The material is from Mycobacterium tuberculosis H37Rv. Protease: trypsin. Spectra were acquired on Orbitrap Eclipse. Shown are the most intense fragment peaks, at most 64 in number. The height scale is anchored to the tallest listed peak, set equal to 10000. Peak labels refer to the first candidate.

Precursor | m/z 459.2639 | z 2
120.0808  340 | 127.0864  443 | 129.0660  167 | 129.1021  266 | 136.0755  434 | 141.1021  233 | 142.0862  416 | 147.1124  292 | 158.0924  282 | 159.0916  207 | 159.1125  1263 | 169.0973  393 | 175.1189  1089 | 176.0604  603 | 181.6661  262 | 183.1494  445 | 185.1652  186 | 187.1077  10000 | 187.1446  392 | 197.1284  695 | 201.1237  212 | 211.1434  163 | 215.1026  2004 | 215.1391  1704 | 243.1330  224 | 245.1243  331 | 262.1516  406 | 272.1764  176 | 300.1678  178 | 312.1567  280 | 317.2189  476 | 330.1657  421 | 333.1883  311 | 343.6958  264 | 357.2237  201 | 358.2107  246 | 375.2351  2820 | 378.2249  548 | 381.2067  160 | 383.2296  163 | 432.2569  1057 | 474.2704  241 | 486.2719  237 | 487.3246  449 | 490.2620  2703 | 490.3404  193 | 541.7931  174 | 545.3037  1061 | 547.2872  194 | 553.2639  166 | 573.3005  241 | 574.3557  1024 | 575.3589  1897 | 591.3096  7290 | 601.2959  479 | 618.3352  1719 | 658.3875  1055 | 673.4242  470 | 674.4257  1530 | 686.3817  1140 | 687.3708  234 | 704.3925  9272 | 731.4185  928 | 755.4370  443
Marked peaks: [(158.0924, "y1-NH3"), (159.0916, "imm(W)"), (159.1125, "a2"), (169.0973, "b2-H2O"), (175.1189, "y1"), (187.1077, "b2"), (333.1883, "y3"), (432.2569, "y4"), (486.2719, "b4"), (618.3352, "y5"), (658.3875, "a6"), (686.3817, "b6"), (731.4185, "y6")]
Peptide call: SVIWVTGR
Posterior probability: 0.99
Modifications: none
Monoisotopic mass: 916.5131 Da
Precursor error: +0.2 ppm
Cleavages seen: 6 of 7
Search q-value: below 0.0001
Source protein: Conserved protein (Rv3256c, O05899)
Location: 57-64
Species: Mycobacterium tuberculosis
Residues the ladder does not order: S1-V2
Probably mixed in: EIVSGLGLK, 2+, precursor 458.28. Ions: y1 147.1124, b2 243.1330, y3 317.2189, y5 487.3246, y6 574.3557, y7 673.4242